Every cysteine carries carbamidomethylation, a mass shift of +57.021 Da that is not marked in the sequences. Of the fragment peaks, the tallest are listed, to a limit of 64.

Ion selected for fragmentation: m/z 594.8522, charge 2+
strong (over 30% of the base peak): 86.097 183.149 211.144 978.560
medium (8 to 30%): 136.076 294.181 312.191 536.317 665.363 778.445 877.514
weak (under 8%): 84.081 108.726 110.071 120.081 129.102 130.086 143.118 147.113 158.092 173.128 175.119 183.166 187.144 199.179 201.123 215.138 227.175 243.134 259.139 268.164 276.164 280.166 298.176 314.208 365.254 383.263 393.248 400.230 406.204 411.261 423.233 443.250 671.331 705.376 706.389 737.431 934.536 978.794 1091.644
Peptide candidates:
- PITVIEIFTR [very high]
Formula: C56H93N13O15; Precursor error: -1.3 ppm; Intensity explained: 85%
Peak assignments:
86.097  immonium L/I
120.081  immonium F
158.092  y1-NH3
173.128  internal-TV-CO
175.119  y1
183.149  a2
187.144  internal-IT-CO
201.123  internal-TV
211.144  b2
215.138  internal-IT
243.134  internal-IE
259.139  y2-NH3
276.164  y2
294.181  b3-H2O
312.191  b3
314.208  internal-ITV
383.263  a4
393.248  b4-H2O
406.204  y3-NH3
411.261  b4
423.233  y3
443.250  internal-TVIE
536.317  y4
665.363  y5
778.445  y6
877.514  y7
978.560  y8
1091.644  y9

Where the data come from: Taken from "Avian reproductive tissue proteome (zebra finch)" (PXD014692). Material from Taeniopygia guttata was analysed. Experimental condition: run type: fraction series; extract: RIPA buffer protein extract, SDS-PAGE in-gel tryptic digest. Digestion enzyme: trypsin. The peptide ions were fragmented by HCD; the mass spectrometer was Q Exactive.